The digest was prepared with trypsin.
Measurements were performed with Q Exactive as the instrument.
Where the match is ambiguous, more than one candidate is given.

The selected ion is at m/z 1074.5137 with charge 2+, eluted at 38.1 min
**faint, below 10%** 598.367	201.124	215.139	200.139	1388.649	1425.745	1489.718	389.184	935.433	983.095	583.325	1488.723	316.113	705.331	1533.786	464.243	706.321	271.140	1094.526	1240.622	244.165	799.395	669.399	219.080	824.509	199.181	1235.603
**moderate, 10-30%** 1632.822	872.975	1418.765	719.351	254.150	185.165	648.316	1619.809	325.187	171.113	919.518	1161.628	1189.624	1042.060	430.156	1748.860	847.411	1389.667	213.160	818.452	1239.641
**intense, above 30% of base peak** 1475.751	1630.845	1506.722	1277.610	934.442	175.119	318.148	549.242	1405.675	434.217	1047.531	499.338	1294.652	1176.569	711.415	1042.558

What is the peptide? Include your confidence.
VNGEEITQTELSQAVDMQR
Confidence: very strong

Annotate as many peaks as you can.
y1 175.119; y3 434.217; y4 549.242; y5 648.316; y6 719.351; y7 847.411; y8 934.442; y9 1047.531; y10 1176.569; y11 1277.610; y12 1405.675; y13 1506.722; y14 1619.809; y15 1748.860; b3 271.140; y12-NH3 1388.649; y13-H2O 1488.723; int. LS 201.124; int. IT 215.139; int. GEE 316.113; int. NGEE 430.156; y13-H2O isotope 1489.718
Likely co-fragmented peptide: GLM[Oxidation]AKPDGSIIETPITANFR/2 at m/z 1074.06, with b2 171.113; b3 318.148; b4 389.184; y7 818.452; y10 1161.628; y13 1418.765; y14 1533.786; y15 1630.845